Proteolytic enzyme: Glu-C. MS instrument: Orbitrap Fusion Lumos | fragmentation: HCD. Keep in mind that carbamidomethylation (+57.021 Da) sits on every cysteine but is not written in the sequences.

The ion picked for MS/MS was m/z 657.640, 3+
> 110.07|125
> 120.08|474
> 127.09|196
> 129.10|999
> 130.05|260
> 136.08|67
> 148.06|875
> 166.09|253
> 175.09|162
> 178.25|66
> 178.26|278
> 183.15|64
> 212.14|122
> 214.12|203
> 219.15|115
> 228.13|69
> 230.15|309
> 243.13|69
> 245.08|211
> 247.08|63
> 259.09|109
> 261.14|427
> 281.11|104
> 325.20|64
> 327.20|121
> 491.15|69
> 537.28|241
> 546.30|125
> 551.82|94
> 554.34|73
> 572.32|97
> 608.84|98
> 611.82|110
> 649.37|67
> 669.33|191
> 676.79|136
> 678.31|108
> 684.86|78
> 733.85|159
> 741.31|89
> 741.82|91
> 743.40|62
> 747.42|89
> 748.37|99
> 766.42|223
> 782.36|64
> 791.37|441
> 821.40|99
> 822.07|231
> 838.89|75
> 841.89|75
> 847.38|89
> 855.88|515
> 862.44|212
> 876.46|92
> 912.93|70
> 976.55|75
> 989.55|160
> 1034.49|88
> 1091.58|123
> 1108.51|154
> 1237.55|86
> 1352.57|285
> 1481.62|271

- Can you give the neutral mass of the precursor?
  It comes to 1969.898 Da, via (m/z − 1.00728) × 3.

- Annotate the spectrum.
  148.06 y1, 261.14 y2, 230.15 b2, 327.20 b3, 554.34 b5, 766.42 b7, 976.55 b9, 1091.58 b10, 546.30 b10++, 611.82 b11++, 669.33 b12++, 733.85 b13++, 791.37 b14++, 855.88 b15++, 130.05 y1-H2O, 243.13 y2-H2O, 212.14 b2-H2O, 782.36 b14-H2O++, 325.20 internal PAR, 491.15 internal DMDE, 537.28 internal PARPD

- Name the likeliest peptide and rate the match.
  TKPARPDPIDMDEDELE
Match confidence: 99%

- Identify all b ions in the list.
  b2, b3, b5, b7, b9, b10, b11, b12, b13, b14 and b15.